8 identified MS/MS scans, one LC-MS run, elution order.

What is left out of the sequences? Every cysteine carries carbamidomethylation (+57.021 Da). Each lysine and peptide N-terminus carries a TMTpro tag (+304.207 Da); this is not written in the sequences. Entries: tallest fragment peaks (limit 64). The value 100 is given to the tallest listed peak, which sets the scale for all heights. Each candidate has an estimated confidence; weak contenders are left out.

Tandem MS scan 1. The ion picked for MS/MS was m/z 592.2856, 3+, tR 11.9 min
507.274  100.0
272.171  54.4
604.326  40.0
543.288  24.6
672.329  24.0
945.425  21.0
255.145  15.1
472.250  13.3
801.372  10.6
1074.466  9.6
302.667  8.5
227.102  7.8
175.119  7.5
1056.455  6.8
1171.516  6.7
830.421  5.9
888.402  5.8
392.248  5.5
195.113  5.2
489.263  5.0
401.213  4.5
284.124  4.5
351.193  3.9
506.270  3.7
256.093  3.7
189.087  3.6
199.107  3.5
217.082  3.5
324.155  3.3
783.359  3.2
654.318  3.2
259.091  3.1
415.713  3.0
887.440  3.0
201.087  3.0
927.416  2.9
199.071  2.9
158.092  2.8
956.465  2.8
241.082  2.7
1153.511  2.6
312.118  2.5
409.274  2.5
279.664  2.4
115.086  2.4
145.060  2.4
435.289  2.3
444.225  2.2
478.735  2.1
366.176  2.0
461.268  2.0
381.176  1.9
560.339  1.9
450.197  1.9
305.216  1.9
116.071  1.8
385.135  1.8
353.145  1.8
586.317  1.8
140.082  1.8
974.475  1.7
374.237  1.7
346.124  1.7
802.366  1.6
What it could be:
1. SDPPEGSEEAAEPR (confidence 99%)
Modified residues: only the fixed ones
Monoisotopic mass: 1773.8342 Da
Species: Homo sapiens
Order not shown by the fragments: none
Marked peaks: 145.060 [internal GS], 158.092 [y1-NH3], 175.119 [y1], 189.087 [internal SE-CO], 195.113 [internal PP], 199.071 [internal SE-H2O], 199.107 [internal PE-CO], 201.087 [internal EA], 217.082 [internal SE], 227.102 [internal PE], 241.082 [internal EE-H2O], 255.145 [y2-NH3], 259.091 [internal EE], 272.171 [y2], 284.124 [internal PEG], 305.216 [intact tag], 324.155 [internal PPE], 346.124 [internal SEE], 381.176 [internal PPEG], 392.248 [b1], 401.213 [y3], 472.250 [y4], 489.263 [b2-H2O], 507.274 [b2], 543.288 [y5], 586.317 [b3-H2O], 604.326 [b3], 654.318 [y6-H2O], 672.329 [y6], 783.359 [y7-H2O], 801.372 [y7], 830.421 [b5], 887.440 [b6], 888.402 [y8], 927.416 [y9-H2O], 945.425 [y9], 956.465 [b7-H2O], 974.475 [b7], 1056.455 [y10-H2O], 1074.466 [y10], 1153.511 [y11-H2O], 1171.516 [y11]

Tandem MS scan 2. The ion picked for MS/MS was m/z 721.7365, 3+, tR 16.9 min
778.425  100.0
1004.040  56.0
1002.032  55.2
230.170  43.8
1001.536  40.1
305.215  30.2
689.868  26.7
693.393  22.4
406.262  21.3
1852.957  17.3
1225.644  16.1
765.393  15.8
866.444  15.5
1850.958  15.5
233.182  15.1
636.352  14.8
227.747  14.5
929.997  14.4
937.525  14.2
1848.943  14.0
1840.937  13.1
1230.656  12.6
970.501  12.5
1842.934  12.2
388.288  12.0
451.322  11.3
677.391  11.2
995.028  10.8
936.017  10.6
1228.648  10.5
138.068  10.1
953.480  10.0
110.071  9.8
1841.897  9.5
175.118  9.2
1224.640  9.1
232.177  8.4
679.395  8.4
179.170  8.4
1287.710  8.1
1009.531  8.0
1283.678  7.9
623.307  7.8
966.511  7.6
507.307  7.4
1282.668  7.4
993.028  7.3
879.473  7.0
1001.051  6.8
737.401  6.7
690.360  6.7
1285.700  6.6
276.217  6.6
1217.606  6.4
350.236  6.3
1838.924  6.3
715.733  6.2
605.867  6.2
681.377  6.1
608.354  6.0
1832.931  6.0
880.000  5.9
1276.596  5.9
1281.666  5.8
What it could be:
1. TTEETSKPKDD (confidence 99%)
Modified residues: only the fixed ones
Monoisotopic mass: 2162.1888 Da
Species: Homo sapiens
Order not shown by the fragments: K9-D11
Marked peaks: 305.215 [intact tag], 406.262 [b1], 507.307 [b2], 605.867 [y5^2], 608.354 [a3], 636.352 [b3], 681.377 [y3], 693.393 [b7^2], 715.733 [precursor-H2O^3], 737.401 [a4], 765.393 [b4], 778.425 [y4], 866.444 [b5], 879.473 [y10^2], 953.480 [b6]

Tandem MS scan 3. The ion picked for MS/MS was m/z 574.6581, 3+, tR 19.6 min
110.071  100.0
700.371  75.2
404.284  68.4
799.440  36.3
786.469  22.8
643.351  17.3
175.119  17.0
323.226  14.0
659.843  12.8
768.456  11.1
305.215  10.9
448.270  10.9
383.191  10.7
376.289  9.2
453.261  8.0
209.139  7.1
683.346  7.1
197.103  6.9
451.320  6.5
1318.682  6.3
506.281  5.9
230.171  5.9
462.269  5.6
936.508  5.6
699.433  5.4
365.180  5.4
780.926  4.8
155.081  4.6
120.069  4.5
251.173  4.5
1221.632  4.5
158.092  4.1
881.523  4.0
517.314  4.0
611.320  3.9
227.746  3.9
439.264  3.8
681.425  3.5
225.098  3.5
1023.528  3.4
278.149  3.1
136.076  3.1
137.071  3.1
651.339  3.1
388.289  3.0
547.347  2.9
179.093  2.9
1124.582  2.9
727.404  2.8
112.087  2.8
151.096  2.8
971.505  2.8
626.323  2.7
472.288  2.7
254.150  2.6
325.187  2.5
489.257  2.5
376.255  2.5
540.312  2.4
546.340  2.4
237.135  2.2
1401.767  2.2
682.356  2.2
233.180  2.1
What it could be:
1. VPPTSHVGPVQSGR (confidence 99%)
Modified residues: only the fixed ones
Monoisotopic mass: 1720.9545 Da
Species: Homo sapiens
Order not shown by the fragments: P9-G13
Marked peaks: 110.071 [immonium H], 112.087 [immonium R-NH3], 155.081 [internal GP], 158.092 [y1-NH3], 175.119 [y1], 197.103 [internal SH-CO], 209.139 [internal HV-CO], 225.098 [internal SH], 237.135 [internal HV], 254.150 [internal VGP], 305.215 [intact tag], 325.187 [internal PVQ], 376.289 [a1], 383.191 [internal PPTS], 404.284 [b1], 453.261 [b6-H2O^2], 462.269 [b6^2], 540.312 [b8^2], 611.320 [y12^2], 626.323 [y6-NH3], 643.351 [y6], 651.339 [y13-NH3^2], 659.843 [y13^2], 681.425 [b4-H2O], 682.356 [y7-H2O], 683.346 [y7-NH3], 699.433 [b4], 700.371 [y7], 768.456 [b5-H2O], 786.469 [b5], 799.440 [y8], 936.508 [y9], 1023.528 [y10], 1124.582 [y11], 1221.632 [y12], 1318.682 [y13]

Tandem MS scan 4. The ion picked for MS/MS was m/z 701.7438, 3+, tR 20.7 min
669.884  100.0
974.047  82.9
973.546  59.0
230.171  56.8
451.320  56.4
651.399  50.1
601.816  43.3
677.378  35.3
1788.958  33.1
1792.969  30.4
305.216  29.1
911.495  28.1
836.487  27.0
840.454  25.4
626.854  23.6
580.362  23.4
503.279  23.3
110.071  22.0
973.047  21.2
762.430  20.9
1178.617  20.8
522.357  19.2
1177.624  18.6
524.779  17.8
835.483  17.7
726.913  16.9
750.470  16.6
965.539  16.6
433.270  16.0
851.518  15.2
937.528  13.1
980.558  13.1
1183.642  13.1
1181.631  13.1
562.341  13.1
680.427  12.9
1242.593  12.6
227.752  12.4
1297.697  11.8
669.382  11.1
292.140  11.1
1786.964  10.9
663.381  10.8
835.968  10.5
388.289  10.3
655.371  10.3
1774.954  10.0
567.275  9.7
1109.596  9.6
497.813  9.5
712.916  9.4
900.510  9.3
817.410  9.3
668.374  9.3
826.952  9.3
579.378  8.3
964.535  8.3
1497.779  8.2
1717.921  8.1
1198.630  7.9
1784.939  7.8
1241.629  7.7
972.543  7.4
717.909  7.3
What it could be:
1. QKEEETVAEK (confidence 99%)
Modified residues: only the fixed ones
Monoisotopic mass: 2102.2041 Da
Species: Homo sapiens
Order not shown by the fragments: K2-E3
Marked peaks: 305.216 [intact tag], 433.270 [b1], 451.320 [y1], 497.813 [b3^2], 580.362 [y2], 626.854 [b5^2], 651.399 [y3], 668.374 [b6-H2O^2], 677.378 [b6^2], 717.909 [b7-H2O^2], 726.913 [b7^2], 750.470 [y4], 762.430 [b8^2], 826.952 [b9^2], 835.968 [y9^2], 851.518 [y5], 980.558 [y6], 1109.596 [y7]

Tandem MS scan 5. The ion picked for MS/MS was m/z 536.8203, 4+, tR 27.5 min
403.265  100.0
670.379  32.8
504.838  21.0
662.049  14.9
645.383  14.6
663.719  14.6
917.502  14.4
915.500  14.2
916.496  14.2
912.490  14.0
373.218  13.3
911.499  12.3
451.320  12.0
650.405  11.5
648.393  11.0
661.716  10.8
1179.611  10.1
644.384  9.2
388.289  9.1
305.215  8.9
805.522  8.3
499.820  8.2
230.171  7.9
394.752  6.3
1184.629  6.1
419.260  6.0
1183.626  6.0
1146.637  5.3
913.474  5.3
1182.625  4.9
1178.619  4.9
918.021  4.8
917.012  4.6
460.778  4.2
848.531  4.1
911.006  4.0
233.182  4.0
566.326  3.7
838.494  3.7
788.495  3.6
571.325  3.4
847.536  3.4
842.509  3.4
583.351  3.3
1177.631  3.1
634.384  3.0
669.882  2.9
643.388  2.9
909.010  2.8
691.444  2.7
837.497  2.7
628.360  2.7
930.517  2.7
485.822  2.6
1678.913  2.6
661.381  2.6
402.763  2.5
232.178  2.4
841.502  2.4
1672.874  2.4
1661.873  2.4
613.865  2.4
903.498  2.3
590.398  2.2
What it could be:
1. NFKPEDPTRK (confidence 99%)
Modified residues: only the fixed ones
Monoisotopic mass: 2143.2571 Da
Species: Homo sapiens
Order not shown by the fragments: P4-E5, P7-R9
Marked peaks: 305.215 [intact tag], 394.752 [y4-NH3^2], 403.265 [y4^2], 419.260 [b1], 451.320 [y1], 460.778 [y5^2], 499.820 [b3^2], 566.326 [b2], 590.398 [y2-NH3], 670.379 [b6^2], 691.444 [y3-NH3], 788.495 [y4-NH3], 805.522 [y4], 1146.637 [y7]

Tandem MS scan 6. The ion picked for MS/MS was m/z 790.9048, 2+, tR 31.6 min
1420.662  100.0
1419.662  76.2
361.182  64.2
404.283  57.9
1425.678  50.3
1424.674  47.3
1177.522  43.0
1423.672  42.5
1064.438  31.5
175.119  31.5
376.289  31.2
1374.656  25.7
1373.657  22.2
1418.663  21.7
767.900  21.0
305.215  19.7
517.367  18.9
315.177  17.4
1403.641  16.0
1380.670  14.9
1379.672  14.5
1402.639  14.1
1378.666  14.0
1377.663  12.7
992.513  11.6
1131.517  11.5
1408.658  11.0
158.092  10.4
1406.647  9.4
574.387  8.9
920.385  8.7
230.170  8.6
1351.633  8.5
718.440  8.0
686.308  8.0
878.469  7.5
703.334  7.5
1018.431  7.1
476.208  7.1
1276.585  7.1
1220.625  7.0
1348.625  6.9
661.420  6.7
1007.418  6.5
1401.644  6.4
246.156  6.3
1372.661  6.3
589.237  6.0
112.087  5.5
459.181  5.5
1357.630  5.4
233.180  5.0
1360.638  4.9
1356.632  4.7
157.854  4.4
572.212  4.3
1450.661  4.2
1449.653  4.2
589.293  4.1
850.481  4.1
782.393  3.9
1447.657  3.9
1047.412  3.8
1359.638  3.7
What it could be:
1. VLGSDTNCSAPR (confidence 90%)
Modified residues: only the fixed ones
Monoisotopic mass: 1579.7949 Da
Species: Homo sapiens
Order not shown by the fragments: D5-P11
Marked peaks: 112.087 [immonium R-NH3], 158.092 [y1-NH3], 175.119 [y1], 305.215 [intact tag], 376.289 [a1], 404.283 [b1], 517.367 [b2], 574.387 [b3], 661.420 [b4], 686.308 [y6-H2O], 782.393 [precursor-NH3^2], 920.385 [y8], 1007.418 [y9], 1047.412 [y10-NH3], 1064.438 [y10], 1177.522 [y11]

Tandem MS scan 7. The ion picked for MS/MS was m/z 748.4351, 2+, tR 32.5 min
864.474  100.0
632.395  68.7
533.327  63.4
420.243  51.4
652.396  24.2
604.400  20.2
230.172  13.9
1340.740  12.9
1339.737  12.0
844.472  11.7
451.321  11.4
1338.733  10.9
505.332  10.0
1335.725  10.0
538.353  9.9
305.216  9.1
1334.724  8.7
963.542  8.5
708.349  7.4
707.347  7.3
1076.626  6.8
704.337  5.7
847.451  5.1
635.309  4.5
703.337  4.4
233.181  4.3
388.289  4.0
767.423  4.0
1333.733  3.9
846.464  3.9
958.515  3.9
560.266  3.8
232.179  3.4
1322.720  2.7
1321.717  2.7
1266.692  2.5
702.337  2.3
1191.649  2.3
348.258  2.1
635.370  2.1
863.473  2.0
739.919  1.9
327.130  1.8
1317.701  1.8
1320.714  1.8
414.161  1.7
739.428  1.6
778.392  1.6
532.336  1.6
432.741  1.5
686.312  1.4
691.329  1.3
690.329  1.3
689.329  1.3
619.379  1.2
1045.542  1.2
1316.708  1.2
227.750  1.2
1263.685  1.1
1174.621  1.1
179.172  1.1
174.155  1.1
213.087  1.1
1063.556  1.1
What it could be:
1. DLVPDNSK (confidence 99%)
Modified residues: only the fixed ones
Monoisotopic mass: 1494.8539 Da
Species: Homo sapiens
Order not shown by the fragments: none
Marked peaks: 213.087 [internal PD], 305.216 [intact tag], 327.130 [internal PDN], 414.161 [internal PDNS], 420.243 [b1], 432.741 [y5^2], 451.321 [y1], 505.332 [a2], 533.327 [b2], 538.353 [y2], 604.400 [a3], 632.395 [b3], 635.370 [y3-NH3], 652.396 [y3], 739.428 [precursor-H2O^2], 739.919 [precursor-NH3^2], 767.423 [y4], 844.472 [b5], 846.464 [y5-H2O], 847.451 [y5-NH3], 864.474 [y5], 958.515 [b6], 963.542 [y6], 1045.542 [b7], 1076.626 [y7]

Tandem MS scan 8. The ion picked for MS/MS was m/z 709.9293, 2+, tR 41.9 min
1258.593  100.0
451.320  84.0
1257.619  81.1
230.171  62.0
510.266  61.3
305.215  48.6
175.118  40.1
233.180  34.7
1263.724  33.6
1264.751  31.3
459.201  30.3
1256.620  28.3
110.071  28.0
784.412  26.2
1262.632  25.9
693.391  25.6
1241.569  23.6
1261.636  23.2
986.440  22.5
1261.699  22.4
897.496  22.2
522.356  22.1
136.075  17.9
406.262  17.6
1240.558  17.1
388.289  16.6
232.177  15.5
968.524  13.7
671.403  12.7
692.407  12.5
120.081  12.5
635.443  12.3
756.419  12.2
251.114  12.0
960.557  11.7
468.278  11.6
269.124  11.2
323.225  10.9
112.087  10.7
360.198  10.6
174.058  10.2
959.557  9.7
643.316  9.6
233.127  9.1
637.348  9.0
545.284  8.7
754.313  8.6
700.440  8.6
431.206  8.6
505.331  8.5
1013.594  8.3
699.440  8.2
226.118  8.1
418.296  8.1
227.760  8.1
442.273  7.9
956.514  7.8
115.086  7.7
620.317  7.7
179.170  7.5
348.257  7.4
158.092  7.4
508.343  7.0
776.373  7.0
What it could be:
1. TSSGFLAK (confidence 99%)
Modified residues: only the fixed ones
Monoisotopic mass: 1417.8426 Da
Species: Homo sapiens
Order not shown by the fragments: S2-G4
Marked peaks: 120.081 [immonium F], 305.215 [intact tag], 406.262 [b1], 451.320 [y1], 505.331 [y2-NH3], 522.356 [y2], 635.443 [y3], 637.348 [b4], 756.419 [a5], 784.412 [b5], 897.496 [b6], 1013.594 [y7]

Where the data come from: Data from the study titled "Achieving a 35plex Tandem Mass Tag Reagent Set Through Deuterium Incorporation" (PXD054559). Biological source: Homo sapiens. Sample details: material: cells. Digestion enzyme: trypsin. The technique used to fragment the peptides was HCD.